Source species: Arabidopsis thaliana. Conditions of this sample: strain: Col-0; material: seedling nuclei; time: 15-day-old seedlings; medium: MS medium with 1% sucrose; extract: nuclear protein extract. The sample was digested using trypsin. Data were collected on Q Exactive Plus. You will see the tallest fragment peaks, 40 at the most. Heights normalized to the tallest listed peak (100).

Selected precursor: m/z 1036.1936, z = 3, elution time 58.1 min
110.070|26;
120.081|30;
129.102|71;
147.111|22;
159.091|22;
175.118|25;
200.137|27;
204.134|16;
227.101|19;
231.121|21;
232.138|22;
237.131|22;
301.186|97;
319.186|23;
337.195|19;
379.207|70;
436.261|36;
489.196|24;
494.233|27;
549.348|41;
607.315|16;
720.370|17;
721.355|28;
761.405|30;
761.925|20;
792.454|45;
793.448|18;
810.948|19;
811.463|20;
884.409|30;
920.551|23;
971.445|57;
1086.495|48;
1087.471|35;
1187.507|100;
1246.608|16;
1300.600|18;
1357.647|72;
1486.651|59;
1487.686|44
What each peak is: y1 +R (175.118), y2 +G (232.138), y3 +F (379.207), y4 +D (494.233), y5 +L (607.315), y6 +N (721.355), y7 +Y (884.409), y8 +S (971.445), y9 +D (1086.495), y10 +T (1187.507), y11 +L (1300.600), y12 +G (1357.647), y13 +E (1486.651), b2 +AK (200.137), b3 +H (337.195), b4 +V (436.261), b5 +L (549.348), b7 +GW (792.454), b8 +K (920.551), b13²⁺ (761.405), b14²⁺ +V (810.948), b3-H2O (319.186), PE internal (227.101), HV internal (237.131), PEFD internal (489.196), imm. H (110.070), imm. F (120.081), imm. W (159.091)
Candidates, best first:
1. AKHVLGWKPEFDLVEGLTDSYNLDFGR [0.99]
Formula: C143H212N36O42
Calculated monoisotopic mass: 3105.5560 Da
Precursor error: +1.0 ppm
Explained intensity: 71%
Bonds covered: 20 of 26
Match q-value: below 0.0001